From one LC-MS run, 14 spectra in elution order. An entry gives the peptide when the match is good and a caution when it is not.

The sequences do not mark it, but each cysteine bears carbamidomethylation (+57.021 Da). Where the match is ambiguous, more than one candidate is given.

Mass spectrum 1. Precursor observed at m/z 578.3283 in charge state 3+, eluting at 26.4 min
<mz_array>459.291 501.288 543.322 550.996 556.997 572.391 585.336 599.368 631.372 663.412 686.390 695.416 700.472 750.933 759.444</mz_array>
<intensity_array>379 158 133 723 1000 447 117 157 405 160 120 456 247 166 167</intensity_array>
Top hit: NTQKITEAM[Oxidation]KLVAAAK
Estimated probability: 0.90
Runners-up: none found
Monoisotopic mass: 1731.9553 Da; Error: +4.5 ppm; Neutral mass: 1731.963 Da; Order not fixed by the main ion series: N1-T2, E7-M9, V12-K16
Assigned peaks: y5 = 459.291, prec-CH4SO+++ = 556.997, y6 = 572.391, b5 = 585.336, y12-CH4SO++ = 599.368, y12++ = 631.372, y13-CH4SO++ = 663.412, b6 = 686.390, y13++ = 695.416, y7 = 700.472, y14-NH3++ = 750.933, y14++ = 759.444

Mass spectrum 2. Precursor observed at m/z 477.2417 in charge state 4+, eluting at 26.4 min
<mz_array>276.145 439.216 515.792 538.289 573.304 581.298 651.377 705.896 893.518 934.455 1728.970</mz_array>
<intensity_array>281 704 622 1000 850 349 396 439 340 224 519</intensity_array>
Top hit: FQEENLDHNKIVYEK
Estimated probability: 0.90
Runners-up: none found
Monoisotopic mass: 1904.9268 Da; Error: +5.7 ppm; Neutral mass: 1904.938 Da; Order not fixed by the main ion series: F1-L6, N9-K10, Y13-K15
Assigned peaks: y3 = 439.216, y8++ = 515.792, y4 = 538.289, y9++ = 573.304, y5 = 651.377, y7 = 893.518

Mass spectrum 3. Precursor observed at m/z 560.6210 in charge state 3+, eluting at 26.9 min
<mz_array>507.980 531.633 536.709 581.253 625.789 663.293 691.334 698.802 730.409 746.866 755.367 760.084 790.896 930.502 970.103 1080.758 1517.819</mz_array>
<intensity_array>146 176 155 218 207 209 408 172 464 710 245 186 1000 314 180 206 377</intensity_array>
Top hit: VAQCYKEAGLNDIAK
Estimated probability: 0.90
Runners-up: none found
Monoisotopic mass: 1678.8349 Da; Error: +3.8 ppm; Neutral mass: 1678.841 Da; Order not fixed by the main ion series: C4-K6, E7-A8, G9-K15
Assigned peaks: y12++ = 691.334, y7 = 730.409, y13-NH3++ = 746.866, y13++ = 755.367, y14++ = 790.896, y9 = 930.502

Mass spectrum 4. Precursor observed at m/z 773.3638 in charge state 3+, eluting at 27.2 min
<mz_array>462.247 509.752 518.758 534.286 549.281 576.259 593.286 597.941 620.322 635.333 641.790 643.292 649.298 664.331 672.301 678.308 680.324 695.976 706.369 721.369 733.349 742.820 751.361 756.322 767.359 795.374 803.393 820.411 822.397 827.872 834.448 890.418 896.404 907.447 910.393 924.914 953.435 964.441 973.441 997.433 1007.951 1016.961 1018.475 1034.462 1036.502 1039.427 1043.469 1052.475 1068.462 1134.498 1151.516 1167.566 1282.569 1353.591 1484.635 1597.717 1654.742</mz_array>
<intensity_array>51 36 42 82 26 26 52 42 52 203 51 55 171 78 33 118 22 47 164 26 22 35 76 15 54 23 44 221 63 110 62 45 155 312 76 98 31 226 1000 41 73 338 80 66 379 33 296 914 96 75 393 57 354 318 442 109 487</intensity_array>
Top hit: no reliable match
Neutral mass: 2317.070 Da

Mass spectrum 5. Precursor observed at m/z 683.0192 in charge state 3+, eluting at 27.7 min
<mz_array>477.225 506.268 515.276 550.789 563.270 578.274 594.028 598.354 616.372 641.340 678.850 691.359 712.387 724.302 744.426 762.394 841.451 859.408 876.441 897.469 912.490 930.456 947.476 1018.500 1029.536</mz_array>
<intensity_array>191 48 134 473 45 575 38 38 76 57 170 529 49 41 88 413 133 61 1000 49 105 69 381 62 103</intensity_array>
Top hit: STSLKVQGGGNAANALTCAAR
Estimated probability: 0.90
Runners-up: none found
Monoisotopic mass: 2046.0276 Da; Error: +4.0 ppm; Neutral mass: 2046.036 Da; Order not fixed by the main ion series: S1-V6, G8-N11, C18-R21
Assigned peaks: y4 = 477.225, b11-H2O++ = 506.268, b11++ = 515.276, b12++ = 550.789, y5 = 578.274, b6-H2O = 598.354, b6 = 616.372, b15++ = 678.850, y6 = 691.359, b7 = 744.426, y7 = 762.394, b9-NH3 = 841.451, y8-NH3 = 859.408, y8 = 876.441, y9-NH3 = 930.456, y9 = 947.476, y10 = 1018.500, b11 = 1029.536

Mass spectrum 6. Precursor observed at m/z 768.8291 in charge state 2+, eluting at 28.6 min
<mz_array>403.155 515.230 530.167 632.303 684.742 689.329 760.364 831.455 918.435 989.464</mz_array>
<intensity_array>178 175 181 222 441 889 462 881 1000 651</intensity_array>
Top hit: DTSDEASAAGPSDWK
Estimated probability: 0.90
Runners-up: none found
Monoisotopic mass: 1535.6376 Da; Error: +3.9 ppm; Neutral mass: 1535.644 Da; Order not fixed by the main ion series: D1-E5, S7-A8, P11-K15
Assigned peaks: b5-H2O = 530.167, y5 = 632.303, y6 = 689.329, y7 = 760.364, y9 = 918.435, y10 = 989.464

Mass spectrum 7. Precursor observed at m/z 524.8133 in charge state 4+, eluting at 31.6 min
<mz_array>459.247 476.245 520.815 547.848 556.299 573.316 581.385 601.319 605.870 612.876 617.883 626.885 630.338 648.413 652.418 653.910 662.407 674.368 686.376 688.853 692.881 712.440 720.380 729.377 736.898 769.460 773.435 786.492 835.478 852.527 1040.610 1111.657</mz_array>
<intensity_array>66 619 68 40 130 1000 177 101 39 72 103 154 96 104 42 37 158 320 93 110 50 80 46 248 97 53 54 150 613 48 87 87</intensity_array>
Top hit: VIKEGGKVVALTGAVTPPGFR
Estimated probability: 0.90
Runners-up: none found
Monoisotopic mass: 2095.2154 Da; Error: +4.2 ppm; Neutral mass: 2095.224 Da; Order not fixed by the main ion series: V1-K7, V8-L11, T12-G13, P17-R21
Assigned peaks: b11++ = 547.848, y5-NH3 = 556.299, y5 = 573.316, b13-H2O++ = 617.883, b13++ = 626.885, b14++ = 662.407, y6 = 674.368, b7 = 712.440, y7 = 773.435

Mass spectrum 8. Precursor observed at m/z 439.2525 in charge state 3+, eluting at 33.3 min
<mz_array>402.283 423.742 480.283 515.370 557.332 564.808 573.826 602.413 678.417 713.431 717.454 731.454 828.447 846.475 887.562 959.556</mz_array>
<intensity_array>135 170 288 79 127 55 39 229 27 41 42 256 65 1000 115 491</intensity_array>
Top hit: LGWIDESIVKR
Estimated probability: 0.99
Runners-up: none found
Monoisotopic mass: 1314.7296 Da; Error: +4.6 ppm; Neutral mass: 1314.736 Da; Order not fixed by the main ion series: L1-W3, V9-R11
Assigned peaks: y3 = 402.283, y7++ = 423.742, y8++ = 480.283, y4 = 515.370, y9-NH3++ = 564.808, y5 = 602.413, y6-H2O = 713.431, y6 = 731.454, y7 = 846.475, y8 = 959.556

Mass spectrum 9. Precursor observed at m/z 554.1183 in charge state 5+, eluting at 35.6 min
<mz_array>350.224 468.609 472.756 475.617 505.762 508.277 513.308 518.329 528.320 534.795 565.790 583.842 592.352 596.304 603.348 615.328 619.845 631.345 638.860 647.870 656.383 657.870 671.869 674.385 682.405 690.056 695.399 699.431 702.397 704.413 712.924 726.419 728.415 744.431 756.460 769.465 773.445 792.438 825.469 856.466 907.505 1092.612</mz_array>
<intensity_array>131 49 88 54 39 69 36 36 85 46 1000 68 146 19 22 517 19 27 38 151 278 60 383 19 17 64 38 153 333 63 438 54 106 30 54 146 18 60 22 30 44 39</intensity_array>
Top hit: unassigned
Neutral mass: 2765.555 Da

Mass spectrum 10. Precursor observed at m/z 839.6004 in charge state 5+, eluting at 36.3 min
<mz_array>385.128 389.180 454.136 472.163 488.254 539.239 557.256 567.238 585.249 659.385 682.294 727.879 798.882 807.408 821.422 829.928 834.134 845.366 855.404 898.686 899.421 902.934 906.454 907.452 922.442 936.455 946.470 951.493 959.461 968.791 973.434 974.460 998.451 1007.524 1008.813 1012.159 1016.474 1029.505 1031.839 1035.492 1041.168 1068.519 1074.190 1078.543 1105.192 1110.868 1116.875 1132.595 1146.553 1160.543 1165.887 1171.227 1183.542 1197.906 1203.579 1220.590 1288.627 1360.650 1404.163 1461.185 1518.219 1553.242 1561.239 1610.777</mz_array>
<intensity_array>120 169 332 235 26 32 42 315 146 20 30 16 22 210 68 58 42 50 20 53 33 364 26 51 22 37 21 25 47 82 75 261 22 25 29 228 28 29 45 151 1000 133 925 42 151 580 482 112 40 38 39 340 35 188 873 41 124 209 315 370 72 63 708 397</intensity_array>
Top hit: unassigned
Neutral mass: 4192.966 Da

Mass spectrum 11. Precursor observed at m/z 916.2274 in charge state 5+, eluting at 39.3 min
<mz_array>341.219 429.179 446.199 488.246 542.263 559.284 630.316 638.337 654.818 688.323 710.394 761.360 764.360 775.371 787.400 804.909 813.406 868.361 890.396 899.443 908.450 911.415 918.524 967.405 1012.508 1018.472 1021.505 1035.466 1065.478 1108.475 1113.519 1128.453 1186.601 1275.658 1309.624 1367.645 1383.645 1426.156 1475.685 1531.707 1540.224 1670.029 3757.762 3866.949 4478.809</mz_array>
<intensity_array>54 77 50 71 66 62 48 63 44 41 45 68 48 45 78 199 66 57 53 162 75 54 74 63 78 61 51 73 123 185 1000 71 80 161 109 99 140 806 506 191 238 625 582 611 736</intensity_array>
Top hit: no reliable match
Neutral mass: 4576.101 Da

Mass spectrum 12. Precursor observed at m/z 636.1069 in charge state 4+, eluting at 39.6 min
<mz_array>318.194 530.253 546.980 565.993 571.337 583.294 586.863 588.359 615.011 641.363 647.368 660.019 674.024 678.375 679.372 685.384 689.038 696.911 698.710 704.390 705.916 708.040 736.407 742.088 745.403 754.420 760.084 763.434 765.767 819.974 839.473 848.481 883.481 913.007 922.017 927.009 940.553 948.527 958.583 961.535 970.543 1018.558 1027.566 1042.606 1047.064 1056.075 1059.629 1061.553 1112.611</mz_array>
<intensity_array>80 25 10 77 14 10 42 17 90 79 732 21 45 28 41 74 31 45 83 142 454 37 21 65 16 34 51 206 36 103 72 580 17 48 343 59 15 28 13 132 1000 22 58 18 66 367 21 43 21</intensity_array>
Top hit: VFAIGNPFGLDHTLTTGVISGLRR
Estimated probability: 0.99
Runners-up: none found
Monoisotopic mass: 2540.3863 Da; Error: +4.8 ppm; Neutral mass: 2540.398 Da; Order not fixed by the main ion series: V1-F2, H12-T13, T16-I19, S20-R24
Assigned peaks: y15+++ = 546.980, y16+++ = 565.993, y5-NH3 = 571.337, y11++ = 586.863, y5 = 588.359, y17+++ = 615.011, y18+++ = 647.368, y19+++ = 685.384, y13-H2O++ = 696.911, y20+++ = 704.390, y13++ = 705.916, y21+++ = 742.088, y14-H2O++ = 754.420, y14++ = 763.434, y22+++ = 765.767, y15++ = 819.974, y16-H2O++ = 839.473, y16++ = 848.481, y17-H2O++ = 913.007, y17++ = 922.017, y9-H2O = 940.553, y9 = 958.583, y18-H2O++ = 961.535, y18++ = 970.543, y19-H2O++ = 1018.558, y19++ = 1027.566, y10-NH3 = 1042.606, y20-H2O++ = 1047.064, y20++ = 1056.075, y10 = 1059.629, y21++ = 1112.611

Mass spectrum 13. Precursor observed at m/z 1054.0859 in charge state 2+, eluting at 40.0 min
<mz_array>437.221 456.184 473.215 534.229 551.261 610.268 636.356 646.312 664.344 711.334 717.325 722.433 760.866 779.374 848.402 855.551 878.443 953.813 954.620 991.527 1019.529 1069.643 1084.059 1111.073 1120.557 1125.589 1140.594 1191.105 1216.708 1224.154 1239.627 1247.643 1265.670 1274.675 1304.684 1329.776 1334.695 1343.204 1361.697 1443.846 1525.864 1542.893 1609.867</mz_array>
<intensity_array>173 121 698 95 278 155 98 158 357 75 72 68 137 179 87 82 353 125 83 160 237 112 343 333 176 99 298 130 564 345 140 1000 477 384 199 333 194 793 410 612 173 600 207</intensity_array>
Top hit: NTYSVVNIFDVTLRPQLK
Estimated probability: 0.90
Runners-up: none found
Monoisotopic mass: 2106.1473 Da; Error: +4.7 ppm; Neutral mass: 2106.157 Da; Order not fixed by the main ion series: N1-V5, T12-K18
Assigned peaks: b6-H2O = 646.312, b6 = 664.344, y12++ = 722.433, y7 = 855.551, y8 = 954.620, y9 = 1069.643, y10 = 1216.708, y11 = 1329.776, y12 = 1443.846, y13-NH3 = 1525.864, y13 = 1542.893

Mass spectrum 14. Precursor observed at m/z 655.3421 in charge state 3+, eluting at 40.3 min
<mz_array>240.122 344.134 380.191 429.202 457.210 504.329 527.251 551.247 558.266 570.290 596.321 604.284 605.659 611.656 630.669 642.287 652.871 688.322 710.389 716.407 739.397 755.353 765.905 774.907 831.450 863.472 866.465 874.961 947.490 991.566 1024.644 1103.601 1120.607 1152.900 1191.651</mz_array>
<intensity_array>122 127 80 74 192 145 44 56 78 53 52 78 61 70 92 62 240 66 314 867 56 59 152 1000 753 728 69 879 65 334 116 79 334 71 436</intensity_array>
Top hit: GGTSIEDLAEKFPDMIIK
Estimated probability: 0.99
Runners-up: none found
Monoisotopic mass: 1962.9972 Da; Error: +3.7 ppm; Neutral mass: 1963.004 Da; Order not fixed by the main ion series: G1-T3, P13-D14, M15-K18
Assigned peaks: internal EDLA = 429.202, internal PDMI = 457.210, y4 = 504.329, b6-H2O = 527.251, y10++ = 596.321, y11++ = 652.871, y12++ = 710.389, y6 = 716.407, b8-H2O = 755.353, y13-H2O++ = 765.905, y13++ = 774.907, y14++ = 831.450, y7 = 863.472, y15++ = 874.961, y8 = 991.566, y9-NH3 = 1103.601, y9 = 1120.607, y10 = 1191.651

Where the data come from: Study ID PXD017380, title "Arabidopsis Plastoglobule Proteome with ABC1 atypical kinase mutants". This one is from Arabidopsis thaliana. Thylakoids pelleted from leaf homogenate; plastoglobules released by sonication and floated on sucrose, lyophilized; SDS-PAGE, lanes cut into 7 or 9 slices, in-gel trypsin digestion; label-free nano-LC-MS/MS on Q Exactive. Cleavage enzyme: trypsin. Instrument | Q Exactive.